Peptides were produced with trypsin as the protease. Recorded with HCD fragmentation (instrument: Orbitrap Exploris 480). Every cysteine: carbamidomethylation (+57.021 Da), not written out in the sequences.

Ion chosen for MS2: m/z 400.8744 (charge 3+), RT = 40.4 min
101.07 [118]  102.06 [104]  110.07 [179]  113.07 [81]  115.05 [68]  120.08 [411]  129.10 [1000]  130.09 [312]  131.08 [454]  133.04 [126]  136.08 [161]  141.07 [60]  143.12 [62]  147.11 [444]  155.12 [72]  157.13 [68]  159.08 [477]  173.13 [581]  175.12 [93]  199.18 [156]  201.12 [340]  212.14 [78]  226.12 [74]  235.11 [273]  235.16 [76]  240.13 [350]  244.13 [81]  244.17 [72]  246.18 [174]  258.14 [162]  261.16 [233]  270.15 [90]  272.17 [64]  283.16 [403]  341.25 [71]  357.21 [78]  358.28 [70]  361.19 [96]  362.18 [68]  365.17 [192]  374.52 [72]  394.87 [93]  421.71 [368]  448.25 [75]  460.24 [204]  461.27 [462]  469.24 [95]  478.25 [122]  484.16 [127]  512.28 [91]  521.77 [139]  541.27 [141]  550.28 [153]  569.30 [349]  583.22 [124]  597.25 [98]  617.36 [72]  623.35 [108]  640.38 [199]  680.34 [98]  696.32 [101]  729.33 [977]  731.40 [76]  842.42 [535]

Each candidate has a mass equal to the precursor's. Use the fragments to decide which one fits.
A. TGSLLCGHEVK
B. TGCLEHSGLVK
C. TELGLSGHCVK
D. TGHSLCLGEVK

Select A (TGSLLCGHEVK). Matched fragment ions of the b and y series: 12 for A, 6 for B, 3 for C and 5 for D.

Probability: 0.99
Assignments:
129.10 y1-H2O
729.33 y6
173.13 int SL-CO
842.42 y7
159.08 b2
131.08 a2
147.11 y1
421.71 y7++
240.13 int GSL-H2O
569.30 y5
201.12 int SL
130.09 y1-NH3
365.17 y6++
110.07 immonium H
246.18 y2
258.14 int GSL
550.28 y10++
541.27 y10-H2O++
521.77 y9++
484.16 int CGHE
133.04 immonium C(cam)
478.25 y8++
102.06 immonium E
394.87 p-H2O+++
512.28 y4
357.21 y3-H2O
141.07 b2-H2O
Probable co-eluting peptide: KLVQGGGVSLNK/3 at m/z 400.58, with y2 261.16, b3 341.25, y4 461.27, y6 617.36, b7 640.38